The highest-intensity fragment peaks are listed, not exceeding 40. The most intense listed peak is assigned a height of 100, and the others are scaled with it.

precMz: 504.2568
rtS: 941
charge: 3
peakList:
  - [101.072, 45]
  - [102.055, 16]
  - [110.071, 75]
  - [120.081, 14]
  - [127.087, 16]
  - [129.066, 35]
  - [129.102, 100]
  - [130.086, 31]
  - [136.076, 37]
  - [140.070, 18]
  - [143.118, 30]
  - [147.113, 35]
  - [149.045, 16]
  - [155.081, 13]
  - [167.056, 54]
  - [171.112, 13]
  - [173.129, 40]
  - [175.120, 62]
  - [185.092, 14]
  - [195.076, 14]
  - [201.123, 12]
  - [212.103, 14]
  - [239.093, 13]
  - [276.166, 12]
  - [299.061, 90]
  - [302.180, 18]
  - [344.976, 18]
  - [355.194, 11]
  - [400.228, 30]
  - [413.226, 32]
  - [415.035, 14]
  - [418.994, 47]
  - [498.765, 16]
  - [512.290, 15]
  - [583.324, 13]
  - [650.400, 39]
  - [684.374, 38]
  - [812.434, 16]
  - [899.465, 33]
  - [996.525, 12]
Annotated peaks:
mz,ion
175.12,y1
276.17,y2
413.23,y3
512.29,y4
583.32,y5
684.37,y6
812.43,y7
899.47,y8
996.53,y9
498.77,y9++
102.06,a1
101.07,Q immonium
110.07,H immonium
Putative peptide: ETGLNPSQTAVHTR
Estimated probability: 99%
Chemical formula: C62H103N21O23; Matched intensity: 33%; Bonds covered: 9 of 13; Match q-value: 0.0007; Organism: Phaeodactylum tricornutum; Measured neutral mass: 1509.749 Da

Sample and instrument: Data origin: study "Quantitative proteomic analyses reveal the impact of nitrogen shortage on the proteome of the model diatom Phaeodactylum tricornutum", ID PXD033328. Species sampled: Phaeodactylum tricornutum. The sample: strain: Pt1 CCMP2561; material: cells; time: 7 days. Protease used: trypsin. Instrument = Q Exactive HF; fragmentation = HCD.